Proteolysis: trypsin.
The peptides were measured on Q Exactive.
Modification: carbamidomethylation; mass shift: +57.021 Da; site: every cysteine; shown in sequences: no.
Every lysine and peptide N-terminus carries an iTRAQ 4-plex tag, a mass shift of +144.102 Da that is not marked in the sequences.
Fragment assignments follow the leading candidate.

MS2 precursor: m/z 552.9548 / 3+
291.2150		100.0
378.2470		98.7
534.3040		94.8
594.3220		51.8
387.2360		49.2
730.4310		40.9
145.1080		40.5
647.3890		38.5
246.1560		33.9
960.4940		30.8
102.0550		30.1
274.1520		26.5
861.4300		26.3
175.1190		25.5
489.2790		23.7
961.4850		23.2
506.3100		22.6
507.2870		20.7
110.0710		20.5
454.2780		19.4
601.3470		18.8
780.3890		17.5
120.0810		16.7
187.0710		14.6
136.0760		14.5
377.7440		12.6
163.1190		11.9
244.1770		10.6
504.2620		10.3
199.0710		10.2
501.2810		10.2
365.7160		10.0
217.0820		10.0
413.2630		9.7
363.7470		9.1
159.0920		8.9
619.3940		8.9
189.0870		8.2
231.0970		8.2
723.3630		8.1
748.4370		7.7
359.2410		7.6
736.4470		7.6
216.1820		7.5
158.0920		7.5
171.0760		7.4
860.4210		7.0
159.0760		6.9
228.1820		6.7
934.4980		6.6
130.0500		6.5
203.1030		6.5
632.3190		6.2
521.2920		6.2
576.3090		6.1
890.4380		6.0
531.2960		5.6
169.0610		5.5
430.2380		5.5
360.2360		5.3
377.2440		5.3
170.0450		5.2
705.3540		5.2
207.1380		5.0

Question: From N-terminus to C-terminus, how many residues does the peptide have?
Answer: A total of 12 residues.

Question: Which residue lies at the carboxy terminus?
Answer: Lysine, K.

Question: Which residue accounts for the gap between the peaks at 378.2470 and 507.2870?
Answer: It works out to 129.0400, which fits glutamate (E) (residue mass 129.0426).

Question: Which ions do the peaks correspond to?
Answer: E immonium = 102.0550, F immonium = 120.0810, whole tag = 145.1080, int(EG-CO) = 159.0760, int(EG-H2O) = 169.0610, int(EG) = 187.0710, int(ES-CO) = 189.0870, int(ES-H2O) = 199.0710, int(TE-CO) = 203.1030, int(ES) = 217.0820, int(TE) = 231.0970, a1 = 246.1560, b1 = 274.1520, y1 = 291.2150, a2 = 359.2410, y2-H2O = 360.2360, y2 = 378.2470, b2 = 387.2360, y3-H2O = 489.2790, a3 = 506.3100, y3 = 507.2870, b3 = 534.3040, y4-H2O = 576.3090, y4 = 594.3220, a4 = 619.3940, b4 = 647.3890, y5-H2O = 705.3540, y5 = 723.3630, b5-H2O = 730.4310, b5 = 748.4370, y6 = 780.3890, b7 = 934.4980

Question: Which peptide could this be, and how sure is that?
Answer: EIFLTEGESESK, probability 99%

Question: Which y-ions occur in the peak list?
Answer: y1, y2, y3, y4, y5 and y6.

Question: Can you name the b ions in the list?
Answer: b1, b2, b3, b4, b5 and b7.